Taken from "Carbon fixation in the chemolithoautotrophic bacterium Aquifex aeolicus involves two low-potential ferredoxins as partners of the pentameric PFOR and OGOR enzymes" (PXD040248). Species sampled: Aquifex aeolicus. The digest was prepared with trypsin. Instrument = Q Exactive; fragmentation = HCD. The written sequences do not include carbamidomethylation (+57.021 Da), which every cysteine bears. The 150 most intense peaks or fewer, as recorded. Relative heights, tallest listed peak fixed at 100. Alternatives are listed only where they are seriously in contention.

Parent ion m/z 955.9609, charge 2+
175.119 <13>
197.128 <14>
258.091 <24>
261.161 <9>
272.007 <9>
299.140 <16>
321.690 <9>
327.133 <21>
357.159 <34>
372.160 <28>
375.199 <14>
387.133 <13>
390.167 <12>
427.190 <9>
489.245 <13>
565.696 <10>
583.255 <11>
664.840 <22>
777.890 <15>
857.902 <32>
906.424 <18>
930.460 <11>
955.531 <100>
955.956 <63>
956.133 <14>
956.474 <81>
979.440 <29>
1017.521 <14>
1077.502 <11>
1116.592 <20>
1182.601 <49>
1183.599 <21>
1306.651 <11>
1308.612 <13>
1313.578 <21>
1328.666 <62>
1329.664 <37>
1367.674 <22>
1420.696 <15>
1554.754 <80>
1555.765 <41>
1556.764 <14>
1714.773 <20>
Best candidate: VPCPEPDVEISEGDVIR
Probability: 0.90
PTMs: only the fixed ones; Calculated monoisotopic mass: 1909.9091 Da; Precursor mass error: -1.0 ppm; Matched intensity: 50%; Bonds covered: 7 of 16; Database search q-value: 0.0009; Specificity: one end was not made by the enzyme
Interpreted peaks:
m/z 175.119: y1 +R
m/z 1017.521: y9
m/z 1116.592: y10 +V
m/z 1328.666: y12 +PD
m/z 664.840: y12(2+)
m/z 1554.754: y14 +PE
m/z 777.890: y14(2+)
m/z 1714.773: y15 +C
m/z 857.902: y15(2+)
m/z 906.424: y16(2+) +P
m/z 197.128: b2 +VP
m/z 357.159: b3 +C
m/z 583.255: b5 +PE
m/z 955.956: parent(2+)
m/z 258.091: internal-PC
m/z 387.133: internal-CPE
m/z 1329.664: y12 iso1
m/z 1555.765: y14 iso1
m/z 1556.764: y14 iso2